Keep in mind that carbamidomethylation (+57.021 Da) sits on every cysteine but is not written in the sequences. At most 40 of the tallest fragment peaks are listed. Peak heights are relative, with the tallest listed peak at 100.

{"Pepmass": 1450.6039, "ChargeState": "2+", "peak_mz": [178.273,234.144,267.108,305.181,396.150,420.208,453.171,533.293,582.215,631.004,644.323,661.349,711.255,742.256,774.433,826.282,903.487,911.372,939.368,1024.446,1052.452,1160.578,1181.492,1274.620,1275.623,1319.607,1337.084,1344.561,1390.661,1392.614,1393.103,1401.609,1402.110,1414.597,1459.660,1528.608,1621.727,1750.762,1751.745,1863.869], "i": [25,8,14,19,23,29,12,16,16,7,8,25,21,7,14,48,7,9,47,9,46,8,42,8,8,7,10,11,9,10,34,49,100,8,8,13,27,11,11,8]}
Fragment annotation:
y2: 234.144
b2: 267.108
y3: 305.181
b3: 396.150
y4: 420.208
b4: 453.171
y5: 533.293
b5: 582.215
y6-NH3: 644.323
y6: 661.349
b6: 711.255
y7: 774.433
b7: 826.282
a8: 911.372
b8: 939.368
a9: 1024.446
b9: 1052.452
y10: 1160.578
b10: 1181.492
y11: 1274.620
y11 isotope: 1275.623
y23-H3PO4²⁺: 1337.084
b11: 1344.561
precursor-H3PO4²⁺: 1401.609
precursor-H3PO4²⁺ isotope: 1402.110
b13-H3PO4: 1528.608
y14-H3PO4: 1621.727
y15-H3PO4: 1750.762
y15-H3PO4 isotope: 1751.745
y16-H3PO4: 1863.869
Best hit: (ac)-SHEGEEDLLEYS(ph)DNEQEIQIDASK - 0.99
Molecular formula: C117H179N30O54P
Theoretical neutral mass: 2899.1921 Da
Precursor error: +0.4 ppm
Share of listed intensity explained: 85%
Cleavages seen: 18 of 23
Precursor neutral mass: 2899.193 Da
Residues whose order the peaks leave open: S1-H2, S12-D13, E15-E17, S23-K24

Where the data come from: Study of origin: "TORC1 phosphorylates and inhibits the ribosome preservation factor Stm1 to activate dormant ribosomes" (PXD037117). Species in the dataset: Saccharomyces cerevisiae and Homo sapiens. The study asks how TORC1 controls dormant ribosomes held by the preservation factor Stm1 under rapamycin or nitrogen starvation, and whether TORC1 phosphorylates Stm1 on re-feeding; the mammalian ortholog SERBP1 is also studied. The sample: extract: phosphopeptides (Fe(III)-IMAC enrichment). Measurements were performed with Orbitrap Fusion Lumos as the instrument.